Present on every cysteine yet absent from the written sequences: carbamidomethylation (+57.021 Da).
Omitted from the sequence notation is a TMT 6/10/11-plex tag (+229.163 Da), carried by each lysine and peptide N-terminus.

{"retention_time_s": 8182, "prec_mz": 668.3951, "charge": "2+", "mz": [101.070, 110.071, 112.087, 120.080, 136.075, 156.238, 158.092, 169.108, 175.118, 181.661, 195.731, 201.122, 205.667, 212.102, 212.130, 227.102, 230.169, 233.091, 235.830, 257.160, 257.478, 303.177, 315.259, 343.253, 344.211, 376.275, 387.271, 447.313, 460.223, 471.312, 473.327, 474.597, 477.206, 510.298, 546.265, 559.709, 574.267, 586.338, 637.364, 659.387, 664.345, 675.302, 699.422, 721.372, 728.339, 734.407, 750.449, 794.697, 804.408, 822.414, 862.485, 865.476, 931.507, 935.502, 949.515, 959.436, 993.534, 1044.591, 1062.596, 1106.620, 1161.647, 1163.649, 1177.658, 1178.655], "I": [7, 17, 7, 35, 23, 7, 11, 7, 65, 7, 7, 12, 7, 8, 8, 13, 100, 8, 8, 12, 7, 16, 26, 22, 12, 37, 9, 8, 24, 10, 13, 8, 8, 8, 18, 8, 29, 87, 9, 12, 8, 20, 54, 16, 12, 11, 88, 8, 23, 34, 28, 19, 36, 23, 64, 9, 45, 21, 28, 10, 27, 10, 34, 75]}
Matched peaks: 175.12 y1, 387.27 y3, 637.36 y5, 750.45 y6, 865.48 y7, 993.53 y8, 343.25 b1, 471.31 b2, 586.34 b3, 699.42 b4, 862.49 b5, 949.52 b6, 1062.60 b7, 158.09 y1-NH3, 257.16 y2-NH3, 931.51 b6-H2O, 1044.59 b7-H2O, 315.26 a1, 659.39 p-H2O 2+, 201.12 internal-SI, 101.07 imm Q, 112.09 imm R-NH3, 136.08 imm Y, 230.17 intact tag
First choice: LQDLYSIVR
Estimated probability: 99%
Runners-up: none close
PTMs: only the fixed ones | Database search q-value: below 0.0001 | Protein: Thrombospondin-like N-terminal domain-containing protein (COL18A1, A0ABI7ZPG2) | Location: 1361-1369 | Measured neutral mass: 1334.776 Da | Stretches of unproven order: none

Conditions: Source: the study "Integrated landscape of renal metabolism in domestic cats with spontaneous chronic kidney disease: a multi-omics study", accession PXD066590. Origin (species): Felis catus. Conditions of this sample: material: kidney cortex. Proteins were cut into peptides with trypsin. What were the spectra measured on? Orbitrap Fusion Lumos.